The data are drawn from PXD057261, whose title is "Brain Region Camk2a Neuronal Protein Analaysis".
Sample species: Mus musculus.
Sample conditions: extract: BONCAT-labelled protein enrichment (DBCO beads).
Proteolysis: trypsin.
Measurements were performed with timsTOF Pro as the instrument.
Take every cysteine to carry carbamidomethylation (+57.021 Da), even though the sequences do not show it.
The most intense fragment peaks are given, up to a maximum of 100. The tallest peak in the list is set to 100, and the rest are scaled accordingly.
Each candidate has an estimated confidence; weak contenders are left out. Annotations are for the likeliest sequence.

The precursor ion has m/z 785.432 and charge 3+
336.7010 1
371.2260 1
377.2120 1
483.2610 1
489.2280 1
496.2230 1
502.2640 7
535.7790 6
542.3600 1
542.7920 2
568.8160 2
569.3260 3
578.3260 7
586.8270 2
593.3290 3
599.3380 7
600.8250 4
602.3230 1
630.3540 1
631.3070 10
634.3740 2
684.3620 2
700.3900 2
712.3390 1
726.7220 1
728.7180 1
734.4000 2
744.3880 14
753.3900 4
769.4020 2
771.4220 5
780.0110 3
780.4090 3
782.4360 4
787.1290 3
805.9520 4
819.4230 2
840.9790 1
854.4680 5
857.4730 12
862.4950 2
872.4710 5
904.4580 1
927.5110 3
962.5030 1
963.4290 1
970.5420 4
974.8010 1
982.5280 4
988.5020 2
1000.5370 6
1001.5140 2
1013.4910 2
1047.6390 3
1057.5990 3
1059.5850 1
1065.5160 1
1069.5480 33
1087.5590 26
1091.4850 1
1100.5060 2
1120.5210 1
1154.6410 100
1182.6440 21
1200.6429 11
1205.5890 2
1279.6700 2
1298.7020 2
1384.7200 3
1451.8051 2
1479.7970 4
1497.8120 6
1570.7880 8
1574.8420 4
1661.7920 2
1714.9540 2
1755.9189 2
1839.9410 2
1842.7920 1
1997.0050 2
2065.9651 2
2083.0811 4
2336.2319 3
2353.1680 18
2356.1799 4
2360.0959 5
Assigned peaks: b3 = 371.2260 | b7-H2O(2+) = 377.2120 | y4 = 502.2640 | b10-NH3(2+) = 535.7790 | y10-H2O(2+) = 568.8160 | b5 = 599.3380 | b11(2+) = 600.8250 | y5 = 631.3070 | y11(2+) = 634.3740 | b13-NH3(2+) = 684.3620 | b6 = 700.3900 | y6 = 744.3880 | b7 = 771.4220 | b15(2+) = 805.9520 | b8-H2O = 854.4680 | y7 = 857.4730 | b16(2+) = 862.4950 | b8 = 872.4710 | y8 = 970.5420 | b9-H2O = 982.5280 | b9 = 1000.5370 | y9 = 1057.5990 | b10-H2O = 1069.5480 | b10 = 1087.5590 | y10 = 1154.6410 | b11-H2O = 1182.6440 | b11 = 1200.6429 | b12-H2O = 1279.6700 | b13 = 1384.7200 | b14-H2O = 1479.7970 | b14 = 1497.8120
Suggested sequence: KEIEVTATQSIPSLLLEETPR (99%)
PTMs: none; Chemical formula: C103H176N26O36; Share of listed intensity explained: 69%; Cleavages seen: 14 of 20; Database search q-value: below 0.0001; Measured neutral mass: 2353.274 Da